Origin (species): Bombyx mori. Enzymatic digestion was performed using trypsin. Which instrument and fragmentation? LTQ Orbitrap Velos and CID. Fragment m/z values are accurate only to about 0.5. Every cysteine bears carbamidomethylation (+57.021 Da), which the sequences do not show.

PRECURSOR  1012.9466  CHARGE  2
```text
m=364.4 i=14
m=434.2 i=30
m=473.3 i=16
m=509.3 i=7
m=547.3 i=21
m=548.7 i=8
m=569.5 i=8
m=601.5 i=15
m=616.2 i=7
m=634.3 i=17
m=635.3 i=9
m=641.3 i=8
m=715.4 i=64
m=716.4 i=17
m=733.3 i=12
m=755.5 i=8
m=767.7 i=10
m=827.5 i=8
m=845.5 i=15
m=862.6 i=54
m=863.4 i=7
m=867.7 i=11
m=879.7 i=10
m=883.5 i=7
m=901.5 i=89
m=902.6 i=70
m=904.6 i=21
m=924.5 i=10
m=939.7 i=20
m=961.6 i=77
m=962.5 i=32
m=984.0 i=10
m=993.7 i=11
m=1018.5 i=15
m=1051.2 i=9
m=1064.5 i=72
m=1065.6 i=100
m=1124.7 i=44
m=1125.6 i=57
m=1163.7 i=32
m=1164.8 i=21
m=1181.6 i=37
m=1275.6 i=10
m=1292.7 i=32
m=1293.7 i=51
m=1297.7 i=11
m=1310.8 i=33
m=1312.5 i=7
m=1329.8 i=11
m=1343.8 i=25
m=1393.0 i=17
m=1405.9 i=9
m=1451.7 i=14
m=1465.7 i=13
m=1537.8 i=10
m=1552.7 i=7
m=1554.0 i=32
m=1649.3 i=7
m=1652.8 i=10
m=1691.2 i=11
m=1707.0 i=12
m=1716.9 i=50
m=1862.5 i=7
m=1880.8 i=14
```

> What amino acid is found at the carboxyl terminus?
Lysine, symbol K.

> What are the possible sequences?
(+42.01)-M(+15.99)EDLSVEVYGENGAYYK, 99%

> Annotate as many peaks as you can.
ion	m/z
y_8	901.5
b_8	961.6
y_9	1064.5
y_6 or b_6-18	715.4
b_7	862.6
b_9	1124.7
b_10	1181.6
b_11	1310.8
y_11	1292.7
b_8 isotope	962.5
y_10	1163.7
b_3	434.2
y_10 isotope	1164.8
b_4	547.3
b_5	634.3
y_3	473.3
y_5	601.5
y_15	1707.0
y_11-17	1275.6
b_5 isotope	635.3
y_7-17	827.5
y_8-18	883.5
b_14	1552.7
b_5-18	616.2
b_7 isotope	863.4

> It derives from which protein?
Agenet-like domain-containing protein (A0A8R2LVM1), residues 1 to 17 (other genes whose proteins hold it: 5).

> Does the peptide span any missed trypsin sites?
Missed cleavages: none.

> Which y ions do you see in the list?
y3, y5, y8, y9, y10, y11 and y15.